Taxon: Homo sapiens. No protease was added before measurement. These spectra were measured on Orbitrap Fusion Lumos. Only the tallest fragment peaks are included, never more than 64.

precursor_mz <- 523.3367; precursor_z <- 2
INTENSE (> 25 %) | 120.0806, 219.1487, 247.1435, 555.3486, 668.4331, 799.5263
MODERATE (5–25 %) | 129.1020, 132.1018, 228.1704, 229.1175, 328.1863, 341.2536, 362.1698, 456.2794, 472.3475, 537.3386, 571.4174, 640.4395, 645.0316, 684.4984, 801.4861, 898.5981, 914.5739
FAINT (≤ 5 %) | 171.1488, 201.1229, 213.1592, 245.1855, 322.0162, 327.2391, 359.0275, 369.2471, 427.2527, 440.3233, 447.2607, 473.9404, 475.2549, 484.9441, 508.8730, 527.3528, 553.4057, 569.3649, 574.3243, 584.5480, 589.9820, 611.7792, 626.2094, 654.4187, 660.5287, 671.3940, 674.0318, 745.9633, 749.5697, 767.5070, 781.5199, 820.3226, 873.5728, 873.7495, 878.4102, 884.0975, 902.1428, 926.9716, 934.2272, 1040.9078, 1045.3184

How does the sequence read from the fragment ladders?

The precursor at m/z 523.3367, charge 2+, has a neutral mass of 1044.659 Da.

The y-ion series, read from the C-terminus, with a start of 19.018 (water plus a proton):
y1 132.1018: +113.0840 = L/I
y2 245.1855: +113.0837 = L/I
y4 472.3475: +227.1620 = possibly K + V
y5 571.4174: +99.0699 = V
y6 684.4984: +113.0810 = L/I
y7 799.5263: +115.0279 = D
y8 898.5981: +99.0718 = V
What remains between the final y ion and the whole peptide (MH+)? 147.07 = F

b series | from N-terminus | start H+ (1.007):
b2 247.1435: +246.1362 = possibly F + V
b3 362.1698: +115.0263 = D
b4 475.2549: +113.0851 = L/I
b5 574.3243: +99.0694 = V
b7 801.4861: +227.1618 = possibly K + V
b8 914.5739: +113.0878 = L/I
From the final b ion to the full peptide (MH+, water subtracted): 113.08 = L/I

From these steps alone: FVDLV[227.1618]LL. Any L could be I.

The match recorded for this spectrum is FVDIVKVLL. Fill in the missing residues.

KV weighs 227.163, for the gap of 227.1618.
Calculated mass 1044.658 Da; observed 1044.659 Da.

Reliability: 99%
Peaks accounted for: 120.0806 -> imm(F), 132.1018 -> y1, 201.1229 -> internal DI-CO, 213.1592 -> internal IV, 219.1487 -> a2, 228.1704 -> internal VK, 229.1175 -> internal DI, 245.1855 -> y2, 247.1435 -> b2, 327.2391 -> internal VKV, 328.1863 -> internal VDI, 341.2536 -> internal IVK, 362.1698 -> b3, 427.2527 -> internal VDIV, 440.3233 -> internal IVKV, 447.2607 -> a4, 456.2794 -> internal DIVK, 472.3475 -> y4, 475.2549 -> b4, 571.4174 -> y5, 574.3243 -> b5, 684.4984 -> y6, 781.5199 -> y7-H2O, 799.5263 -> y7, 801.4861 -> b7, 898.5981 -> y8, 914.5739 -> b8